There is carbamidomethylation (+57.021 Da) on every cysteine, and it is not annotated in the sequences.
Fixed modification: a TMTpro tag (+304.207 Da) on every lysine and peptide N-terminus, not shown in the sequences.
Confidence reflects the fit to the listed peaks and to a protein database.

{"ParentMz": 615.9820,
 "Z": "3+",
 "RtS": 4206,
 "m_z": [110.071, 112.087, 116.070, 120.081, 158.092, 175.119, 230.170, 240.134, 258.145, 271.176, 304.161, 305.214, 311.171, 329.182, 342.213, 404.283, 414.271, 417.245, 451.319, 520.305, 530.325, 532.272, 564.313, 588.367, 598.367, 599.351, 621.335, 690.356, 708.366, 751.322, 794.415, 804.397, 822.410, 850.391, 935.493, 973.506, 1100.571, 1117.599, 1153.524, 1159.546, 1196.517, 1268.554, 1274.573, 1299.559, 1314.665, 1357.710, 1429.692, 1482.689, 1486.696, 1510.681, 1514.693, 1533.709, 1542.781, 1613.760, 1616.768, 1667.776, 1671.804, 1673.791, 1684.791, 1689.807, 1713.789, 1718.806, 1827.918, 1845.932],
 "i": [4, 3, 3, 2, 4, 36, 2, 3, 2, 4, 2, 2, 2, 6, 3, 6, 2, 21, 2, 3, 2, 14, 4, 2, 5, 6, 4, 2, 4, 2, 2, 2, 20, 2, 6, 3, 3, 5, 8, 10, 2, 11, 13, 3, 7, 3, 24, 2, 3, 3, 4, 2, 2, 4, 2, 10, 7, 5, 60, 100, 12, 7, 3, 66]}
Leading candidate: SQLSCVVVDDIER and a sodium ion in place of a proton (+21.982 Da), position not fixed by the fragments
Match probability: 40%
Ions assigned: 112.087 (imm(R-NH3)); 158.092 (y1-NH3); 175.119 (y1); 304.161 (y2); 305.214 (intact tag); 311.171 (QLS-H2O internal); 329.182 (QLS internal); 417.245 (y3); 520.305 (b2); 532.272 (y4); 751.322 (y6-NH3); 850.391 (y7-NH3); 1196.517 (y10-NH3); 1314.665 (b9); 1429.692 (b10); 1542.781 (b11); 1671.804 (b12); 1845.932 (p)

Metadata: This one is from Rattus norvegicus. The sample: material: hippocampus; time: young adult (8 weeks old at start); tmt mix: ethanol gavage and water gavage rats; fraction: 16. Enzyme: trypsin. Instrument: Q Exactive HF.